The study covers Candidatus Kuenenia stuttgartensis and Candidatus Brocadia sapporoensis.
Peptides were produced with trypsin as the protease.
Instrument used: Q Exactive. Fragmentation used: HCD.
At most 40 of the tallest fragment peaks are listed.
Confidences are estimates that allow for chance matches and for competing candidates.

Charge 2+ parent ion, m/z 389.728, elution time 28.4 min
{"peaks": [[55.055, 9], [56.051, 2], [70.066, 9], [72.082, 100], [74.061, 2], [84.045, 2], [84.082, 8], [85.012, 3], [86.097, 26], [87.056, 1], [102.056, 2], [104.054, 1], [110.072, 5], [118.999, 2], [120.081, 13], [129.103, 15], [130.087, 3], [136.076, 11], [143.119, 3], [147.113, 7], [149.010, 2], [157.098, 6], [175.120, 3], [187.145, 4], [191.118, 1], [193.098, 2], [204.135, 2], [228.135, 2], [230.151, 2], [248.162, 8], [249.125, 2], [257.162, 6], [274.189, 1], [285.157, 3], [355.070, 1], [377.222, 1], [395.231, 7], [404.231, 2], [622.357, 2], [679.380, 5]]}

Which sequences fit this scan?
VGGGIFTK (99%)

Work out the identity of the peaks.
72.082 imm. V; 74.061 imm. T; 84.082 imm. K-NH3; 86.097 imm. L/I; 120.081 imm. F; 129.103 a2+; 130.087 y1-NH3+; 147.113 y1+; 157.098 b2+; 228.135 int(GGI); 230.151 y2-H2O+; 248.162 y2+; 249.125 int(FT); 285.157 int(GGGI); 377.222 y3-H2O+; 395.231 y3+; 622.357 y6+; 679.380 y7+